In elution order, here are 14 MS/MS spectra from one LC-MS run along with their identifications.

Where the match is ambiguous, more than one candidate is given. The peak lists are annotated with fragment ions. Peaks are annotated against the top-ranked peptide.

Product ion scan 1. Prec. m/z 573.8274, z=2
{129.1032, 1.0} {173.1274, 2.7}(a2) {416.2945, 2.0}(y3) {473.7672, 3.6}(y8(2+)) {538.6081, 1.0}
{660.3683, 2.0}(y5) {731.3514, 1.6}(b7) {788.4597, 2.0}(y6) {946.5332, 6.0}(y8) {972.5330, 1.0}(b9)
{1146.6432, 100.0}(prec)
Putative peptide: SISAKEDIKR
Probability: 0.99
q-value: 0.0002 | Precursor neutral mass: 1145.640 Da

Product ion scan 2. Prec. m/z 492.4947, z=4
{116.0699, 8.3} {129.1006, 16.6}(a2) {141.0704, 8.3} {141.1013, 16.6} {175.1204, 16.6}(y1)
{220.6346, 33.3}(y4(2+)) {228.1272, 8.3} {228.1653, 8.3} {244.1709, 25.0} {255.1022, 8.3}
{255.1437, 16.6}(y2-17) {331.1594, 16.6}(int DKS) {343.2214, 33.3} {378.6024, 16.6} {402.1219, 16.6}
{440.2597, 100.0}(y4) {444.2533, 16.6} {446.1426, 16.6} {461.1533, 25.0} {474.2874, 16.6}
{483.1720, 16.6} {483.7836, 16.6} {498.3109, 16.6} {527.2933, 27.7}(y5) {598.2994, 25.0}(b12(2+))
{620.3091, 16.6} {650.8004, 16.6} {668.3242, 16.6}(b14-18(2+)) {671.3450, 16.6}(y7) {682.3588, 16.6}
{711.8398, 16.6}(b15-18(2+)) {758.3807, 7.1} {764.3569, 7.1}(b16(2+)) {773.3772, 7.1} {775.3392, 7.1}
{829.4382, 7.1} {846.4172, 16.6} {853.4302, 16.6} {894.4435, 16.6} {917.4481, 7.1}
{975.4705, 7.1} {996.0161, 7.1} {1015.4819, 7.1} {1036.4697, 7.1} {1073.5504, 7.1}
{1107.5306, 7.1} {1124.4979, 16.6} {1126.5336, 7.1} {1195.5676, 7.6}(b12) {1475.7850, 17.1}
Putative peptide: GVHDDKSINASATGSSPAPR
Probability: 0.90
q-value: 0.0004 | Precursor neutral mass: 1965.950 Da

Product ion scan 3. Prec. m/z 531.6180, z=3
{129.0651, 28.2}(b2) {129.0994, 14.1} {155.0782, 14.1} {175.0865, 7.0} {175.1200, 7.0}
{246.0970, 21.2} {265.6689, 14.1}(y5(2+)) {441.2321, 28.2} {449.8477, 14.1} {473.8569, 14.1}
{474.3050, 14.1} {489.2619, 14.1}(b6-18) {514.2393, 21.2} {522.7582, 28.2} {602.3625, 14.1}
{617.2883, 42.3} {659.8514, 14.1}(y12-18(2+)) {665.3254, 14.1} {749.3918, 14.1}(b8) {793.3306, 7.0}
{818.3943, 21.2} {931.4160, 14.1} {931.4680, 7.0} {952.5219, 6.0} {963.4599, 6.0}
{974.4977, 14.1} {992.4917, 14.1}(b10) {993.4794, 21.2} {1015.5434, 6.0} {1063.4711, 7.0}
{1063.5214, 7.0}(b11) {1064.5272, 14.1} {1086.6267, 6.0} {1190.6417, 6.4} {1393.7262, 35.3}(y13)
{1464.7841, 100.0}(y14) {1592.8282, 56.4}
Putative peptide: GAAGIHIEDQAPGTKK
Probability: 0.90
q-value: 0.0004 | Precursor neutral mass: 1591.832 Da

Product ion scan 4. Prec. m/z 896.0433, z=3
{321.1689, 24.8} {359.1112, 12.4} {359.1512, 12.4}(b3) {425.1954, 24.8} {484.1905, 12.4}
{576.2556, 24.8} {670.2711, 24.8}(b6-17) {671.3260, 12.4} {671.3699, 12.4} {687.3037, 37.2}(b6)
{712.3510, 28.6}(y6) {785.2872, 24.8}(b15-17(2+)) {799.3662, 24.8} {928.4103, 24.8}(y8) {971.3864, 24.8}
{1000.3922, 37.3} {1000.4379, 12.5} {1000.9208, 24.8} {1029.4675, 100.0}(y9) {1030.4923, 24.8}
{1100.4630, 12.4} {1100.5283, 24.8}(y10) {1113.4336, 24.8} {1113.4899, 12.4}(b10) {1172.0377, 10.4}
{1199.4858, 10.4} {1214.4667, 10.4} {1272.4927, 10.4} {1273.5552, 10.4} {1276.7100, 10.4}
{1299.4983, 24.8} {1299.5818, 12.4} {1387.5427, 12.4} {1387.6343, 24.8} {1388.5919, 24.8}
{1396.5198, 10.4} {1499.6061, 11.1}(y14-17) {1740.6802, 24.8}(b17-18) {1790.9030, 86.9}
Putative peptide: DKDAEQPEEAGEDGDATESDIYSSK
Probability: 0.90
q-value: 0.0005 | Precursor neutral mass: 2685.108 Da

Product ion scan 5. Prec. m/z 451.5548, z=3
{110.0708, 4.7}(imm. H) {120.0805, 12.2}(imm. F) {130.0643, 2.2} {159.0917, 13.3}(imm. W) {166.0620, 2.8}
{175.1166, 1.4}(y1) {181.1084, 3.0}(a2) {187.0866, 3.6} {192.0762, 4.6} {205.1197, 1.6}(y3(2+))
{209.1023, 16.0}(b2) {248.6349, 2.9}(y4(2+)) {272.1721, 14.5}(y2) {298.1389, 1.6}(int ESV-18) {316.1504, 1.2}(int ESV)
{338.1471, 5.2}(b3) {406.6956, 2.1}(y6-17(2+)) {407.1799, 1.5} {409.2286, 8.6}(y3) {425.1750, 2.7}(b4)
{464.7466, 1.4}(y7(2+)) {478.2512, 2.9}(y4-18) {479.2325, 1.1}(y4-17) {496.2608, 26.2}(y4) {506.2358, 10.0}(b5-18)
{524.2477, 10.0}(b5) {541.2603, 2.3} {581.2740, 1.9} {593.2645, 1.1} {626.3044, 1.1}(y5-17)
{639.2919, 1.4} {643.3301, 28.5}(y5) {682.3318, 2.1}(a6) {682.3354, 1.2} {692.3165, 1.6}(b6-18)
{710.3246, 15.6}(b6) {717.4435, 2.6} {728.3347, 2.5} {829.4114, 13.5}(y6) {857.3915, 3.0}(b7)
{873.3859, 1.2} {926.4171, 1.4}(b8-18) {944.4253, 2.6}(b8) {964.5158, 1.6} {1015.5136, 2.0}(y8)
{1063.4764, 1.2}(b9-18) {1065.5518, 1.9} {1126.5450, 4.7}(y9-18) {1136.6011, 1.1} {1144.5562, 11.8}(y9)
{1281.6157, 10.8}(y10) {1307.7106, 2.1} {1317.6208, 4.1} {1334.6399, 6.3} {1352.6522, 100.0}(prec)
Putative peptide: AHESVWFSHPR
Probability: 0.99
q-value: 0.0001 | Precursor neutral mass: 1351.643 Da

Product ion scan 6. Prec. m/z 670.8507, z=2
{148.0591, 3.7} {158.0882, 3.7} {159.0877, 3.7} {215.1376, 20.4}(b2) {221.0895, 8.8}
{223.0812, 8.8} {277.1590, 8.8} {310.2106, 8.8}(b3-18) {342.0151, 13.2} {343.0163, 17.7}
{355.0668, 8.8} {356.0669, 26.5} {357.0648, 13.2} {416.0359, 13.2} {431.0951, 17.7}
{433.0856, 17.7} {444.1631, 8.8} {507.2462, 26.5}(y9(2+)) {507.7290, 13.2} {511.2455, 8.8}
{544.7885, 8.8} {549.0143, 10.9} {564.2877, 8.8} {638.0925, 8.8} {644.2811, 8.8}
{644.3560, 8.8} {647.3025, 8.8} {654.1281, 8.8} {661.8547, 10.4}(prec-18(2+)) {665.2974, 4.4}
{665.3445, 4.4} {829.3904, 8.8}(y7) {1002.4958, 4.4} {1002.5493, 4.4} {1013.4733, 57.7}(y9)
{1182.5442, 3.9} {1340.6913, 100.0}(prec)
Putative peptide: LTIPSHEAYGPR
Probability: 0.90
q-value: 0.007 | Precursor neutral mass: 1339.687 Da

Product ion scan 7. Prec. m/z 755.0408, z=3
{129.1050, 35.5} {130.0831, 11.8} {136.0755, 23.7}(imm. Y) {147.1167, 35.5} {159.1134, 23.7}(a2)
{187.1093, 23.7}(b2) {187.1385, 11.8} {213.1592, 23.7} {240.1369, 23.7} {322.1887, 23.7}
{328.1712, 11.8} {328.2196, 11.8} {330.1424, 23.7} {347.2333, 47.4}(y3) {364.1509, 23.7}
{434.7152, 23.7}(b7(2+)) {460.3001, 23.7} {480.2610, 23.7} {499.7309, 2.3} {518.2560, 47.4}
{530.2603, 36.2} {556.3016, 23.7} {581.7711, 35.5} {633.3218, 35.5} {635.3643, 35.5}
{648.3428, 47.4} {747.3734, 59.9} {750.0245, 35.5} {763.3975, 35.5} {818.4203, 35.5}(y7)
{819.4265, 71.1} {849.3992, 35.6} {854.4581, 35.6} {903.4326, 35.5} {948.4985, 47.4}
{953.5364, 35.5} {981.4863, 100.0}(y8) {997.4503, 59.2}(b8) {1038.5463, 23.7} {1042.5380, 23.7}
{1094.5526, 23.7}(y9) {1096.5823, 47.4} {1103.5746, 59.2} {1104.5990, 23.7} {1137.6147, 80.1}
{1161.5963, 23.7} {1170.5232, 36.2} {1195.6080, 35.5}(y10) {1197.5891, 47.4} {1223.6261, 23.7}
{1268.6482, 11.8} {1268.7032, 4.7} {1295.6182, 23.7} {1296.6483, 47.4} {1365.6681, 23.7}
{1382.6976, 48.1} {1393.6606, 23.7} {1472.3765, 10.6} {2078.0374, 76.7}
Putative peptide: SVSWRDHEATLYNDELSLK
Probability: 0.90
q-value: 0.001 | Precursor neutral mass: 2262.101 Da

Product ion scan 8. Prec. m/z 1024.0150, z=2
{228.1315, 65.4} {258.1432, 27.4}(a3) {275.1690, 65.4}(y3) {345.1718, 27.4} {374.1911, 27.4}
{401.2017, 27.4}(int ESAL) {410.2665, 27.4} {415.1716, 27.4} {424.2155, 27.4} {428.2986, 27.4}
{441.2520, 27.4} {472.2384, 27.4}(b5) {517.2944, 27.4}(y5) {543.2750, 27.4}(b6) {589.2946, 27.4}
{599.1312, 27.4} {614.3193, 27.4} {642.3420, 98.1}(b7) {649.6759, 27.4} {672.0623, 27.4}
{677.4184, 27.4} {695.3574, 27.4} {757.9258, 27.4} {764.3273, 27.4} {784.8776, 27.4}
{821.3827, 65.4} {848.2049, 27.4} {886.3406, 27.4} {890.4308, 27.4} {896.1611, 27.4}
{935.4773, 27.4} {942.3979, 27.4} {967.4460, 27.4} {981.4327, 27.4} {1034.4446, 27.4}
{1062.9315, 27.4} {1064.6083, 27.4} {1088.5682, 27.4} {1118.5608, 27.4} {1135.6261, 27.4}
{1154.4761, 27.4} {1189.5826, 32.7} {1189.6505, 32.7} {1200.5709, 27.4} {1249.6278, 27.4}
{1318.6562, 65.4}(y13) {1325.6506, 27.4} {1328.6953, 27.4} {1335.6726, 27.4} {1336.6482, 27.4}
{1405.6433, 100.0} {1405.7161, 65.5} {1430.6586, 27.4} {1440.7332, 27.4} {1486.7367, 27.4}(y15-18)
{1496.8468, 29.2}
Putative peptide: VADSVAVSENSESALAEIGAK
Probability: 0.90
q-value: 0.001 | Precursor neutral mass: 2046.015 Da

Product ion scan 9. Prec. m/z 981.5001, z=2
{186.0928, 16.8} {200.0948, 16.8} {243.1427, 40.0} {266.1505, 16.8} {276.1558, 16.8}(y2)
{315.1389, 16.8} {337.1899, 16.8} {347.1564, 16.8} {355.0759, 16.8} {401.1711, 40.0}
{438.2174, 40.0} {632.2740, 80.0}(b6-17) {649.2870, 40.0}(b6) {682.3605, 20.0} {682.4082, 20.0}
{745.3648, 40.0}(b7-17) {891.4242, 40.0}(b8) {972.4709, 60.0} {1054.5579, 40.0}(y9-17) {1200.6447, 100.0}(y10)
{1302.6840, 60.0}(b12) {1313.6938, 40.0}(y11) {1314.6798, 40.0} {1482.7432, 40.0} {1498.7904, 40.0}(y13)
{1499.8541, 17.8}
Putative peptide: TFSQNAIEQGLLQQQEK
Probability: 0.90
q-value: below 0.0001 | Precursor neutral mass: 1960.986 Da

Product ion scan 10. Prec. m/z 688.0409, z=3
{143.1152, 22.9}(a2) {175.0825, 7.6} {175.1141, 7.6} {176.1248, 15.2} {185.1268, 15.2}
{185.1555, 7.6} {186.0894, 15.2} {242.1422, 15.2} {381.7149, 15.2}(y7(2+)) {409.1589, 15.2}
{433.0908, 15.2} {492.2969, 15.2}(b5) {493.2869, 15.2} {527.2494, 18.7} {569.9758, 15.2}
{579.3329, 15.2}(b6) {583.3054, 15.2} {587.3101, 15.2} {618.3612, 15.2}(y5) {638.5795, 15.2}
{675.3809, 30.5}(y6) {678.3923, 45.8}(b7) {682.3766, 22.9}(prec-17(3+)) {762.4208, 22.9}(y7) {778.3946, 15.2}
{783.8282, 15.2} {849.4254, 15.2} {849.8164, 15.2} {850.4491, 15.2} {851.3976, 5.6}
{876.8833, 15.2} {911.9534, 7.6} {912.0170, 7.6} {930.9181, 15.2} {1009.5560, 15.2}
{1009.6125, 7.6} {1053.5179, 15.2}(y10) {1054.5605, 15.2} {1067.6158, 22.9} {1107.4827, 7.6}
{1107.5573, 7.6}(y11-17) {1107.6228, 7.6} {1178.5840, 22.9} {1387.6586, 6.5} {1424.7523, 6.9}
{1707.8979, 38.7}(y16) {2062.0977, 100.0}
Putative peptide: IGAIHSVIFAGFSSGSIKDR
Probability: 0.90
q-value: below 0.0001 | Precursor neutral mass: 2061.101 Da

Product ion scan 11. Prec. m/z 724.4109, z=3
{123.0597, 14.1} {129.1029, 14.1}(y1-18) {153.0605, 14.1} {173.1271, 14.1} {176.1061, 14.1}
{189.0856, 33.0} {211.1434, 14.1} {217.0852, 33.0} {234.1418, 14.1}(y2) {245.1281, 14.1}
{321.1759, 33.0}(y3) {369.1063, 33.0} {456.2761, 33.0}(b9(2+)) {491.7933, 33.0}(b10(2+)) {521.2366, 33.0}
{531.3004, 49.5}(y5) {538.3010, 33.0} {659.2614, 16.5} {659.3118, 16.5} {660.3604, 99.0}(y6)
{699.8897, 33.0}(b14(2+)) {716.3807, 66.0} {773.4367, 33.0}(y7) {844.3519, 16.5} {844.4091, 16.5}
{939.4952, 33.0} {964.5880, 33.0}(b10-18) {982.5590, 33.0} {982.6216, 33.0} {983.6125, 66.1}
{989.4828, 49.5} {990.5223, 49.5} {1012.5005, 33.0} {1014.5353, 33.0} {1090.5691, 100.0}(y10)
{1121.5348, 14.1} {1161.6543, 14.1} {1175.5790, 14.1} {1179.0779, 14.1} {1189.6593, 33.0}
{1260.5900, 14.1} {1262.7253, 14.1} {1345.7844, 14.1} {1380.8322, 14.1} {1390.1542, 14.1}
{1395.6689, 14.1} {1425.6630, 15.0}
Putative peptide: KTIVIVAEGAVTSELEPISSK
Probability: 0.90
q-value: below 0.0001 | Precursor neutral mass: 2170.211 Da

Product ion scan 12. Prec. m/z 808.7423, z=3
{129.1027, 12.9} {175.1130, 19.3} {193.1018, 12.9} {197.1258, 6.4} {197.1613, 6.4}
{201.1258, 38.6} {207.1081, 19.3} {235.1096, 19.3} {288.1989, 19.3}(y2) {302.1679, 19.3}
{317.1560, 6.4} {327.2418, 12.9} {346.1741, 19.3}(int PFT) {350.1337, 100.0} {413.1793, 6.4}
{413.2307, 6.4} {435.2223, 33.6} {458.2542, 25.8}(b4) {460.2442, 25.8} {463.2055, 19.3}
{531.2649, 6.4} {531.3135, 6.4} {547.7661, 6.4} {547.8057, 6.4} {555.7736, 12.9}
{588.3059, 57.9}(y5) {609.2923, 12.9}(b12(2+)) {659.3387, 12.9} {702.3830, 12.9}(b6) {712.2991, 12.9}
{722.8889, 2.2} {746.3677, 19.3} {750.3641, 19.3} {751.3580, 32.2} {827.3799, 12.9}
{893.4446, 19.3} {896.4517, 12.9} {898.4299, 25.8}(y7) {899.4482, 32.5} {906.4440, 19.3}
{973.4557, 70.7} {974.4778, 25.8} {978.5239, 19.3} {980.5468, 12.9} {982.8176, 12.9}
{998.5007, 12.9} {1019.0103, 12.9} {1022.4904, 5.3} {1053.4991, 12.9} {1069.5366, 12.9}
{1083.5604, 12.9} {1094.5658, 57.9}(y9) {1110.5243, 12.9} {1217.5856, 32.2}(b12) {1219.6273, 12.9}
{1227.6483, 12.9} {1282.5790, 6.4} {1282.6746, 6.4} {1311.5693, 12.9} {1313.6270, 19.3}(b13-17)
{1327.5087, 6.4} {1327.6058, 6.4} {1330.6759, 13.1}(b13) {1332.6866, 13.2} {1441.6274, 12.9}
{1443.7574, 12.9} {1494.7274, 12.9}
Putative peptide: KSEIPFTQGGGDLPVFYGNEIR
Probability: 0.90
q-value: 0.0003 | Precursor neutral mass: 2423.205 Da

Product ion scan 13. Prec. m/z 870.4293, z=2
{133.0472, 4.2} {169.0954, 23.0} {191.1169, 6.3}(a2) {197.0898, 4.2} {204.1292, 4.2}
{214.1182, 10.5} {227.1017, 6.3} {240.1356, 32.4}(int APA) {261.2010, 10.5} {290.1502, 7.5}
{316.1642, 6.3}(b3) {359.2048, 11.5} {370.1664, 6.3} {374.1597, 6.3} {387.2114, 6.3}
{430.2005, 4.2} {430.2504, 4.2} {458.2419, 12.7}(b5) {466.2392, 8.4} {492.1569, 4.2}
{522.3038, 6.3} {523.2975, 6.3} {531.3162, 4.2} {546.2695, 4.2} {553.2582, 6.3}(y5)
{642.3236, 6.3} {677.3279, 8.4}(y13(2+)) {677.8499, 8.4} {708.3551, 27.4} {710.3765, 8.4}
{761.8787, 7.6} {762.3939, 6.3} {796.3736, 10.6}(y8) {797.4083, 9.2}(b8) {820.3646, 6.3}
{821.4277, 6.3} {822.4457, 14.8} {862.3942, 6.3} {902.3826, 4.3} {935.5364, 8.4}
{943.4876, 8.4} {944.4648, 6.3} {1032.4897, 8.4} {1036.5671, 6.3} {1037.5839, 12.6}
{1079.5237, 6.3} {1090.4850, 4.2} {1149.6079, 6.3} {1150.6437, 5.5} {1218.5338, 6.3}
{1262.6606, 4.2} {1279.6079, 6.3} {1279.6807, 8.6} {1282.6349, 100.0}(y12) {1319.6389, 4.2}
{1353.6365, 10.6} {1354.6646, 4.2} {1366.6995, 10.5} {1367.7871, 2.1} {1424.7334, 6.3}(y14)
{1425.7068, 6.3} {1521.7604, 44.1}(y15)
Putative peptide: FAPAAPEIFATASFDGK
Probability: 0.90
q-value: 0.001 | Precursor neutral mass: 1738.844 Da

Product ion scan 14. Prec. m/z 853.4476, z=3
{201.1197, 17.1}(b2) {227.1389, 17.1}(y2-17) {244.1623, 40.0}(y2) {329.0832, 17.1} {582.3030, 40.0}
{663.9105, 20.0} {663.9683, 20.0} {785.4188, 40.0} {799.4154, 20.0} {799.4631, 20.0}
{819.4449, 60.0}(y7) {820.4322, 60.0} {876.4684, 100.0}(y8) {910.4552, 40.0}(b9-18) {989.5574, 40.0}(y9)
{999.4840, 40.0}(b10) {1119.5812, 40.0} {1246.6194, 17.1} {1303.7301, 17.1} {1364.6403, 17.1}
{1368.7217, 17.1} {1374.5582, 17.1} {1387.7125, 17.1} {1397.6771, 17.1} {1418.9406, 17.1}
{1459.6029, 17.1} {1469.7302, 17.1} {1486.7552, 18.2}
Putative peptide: SIDVGQWAAALSIQEIGPSFPFPK
Probability: 0.90
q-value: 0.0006 | Precursor neutral mass: 2557.321 Da

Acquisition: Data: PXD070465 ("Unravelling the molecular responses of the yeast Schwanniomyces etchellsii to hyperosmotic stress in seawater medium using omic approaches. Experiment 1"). Recorded for this sample: organism: Schwanniomyces etchellsii; strain: CECT 11406; material: yeast cells. The enzyme used for digestion was trypsin. Acquisition was done on TripleTOF 6600+.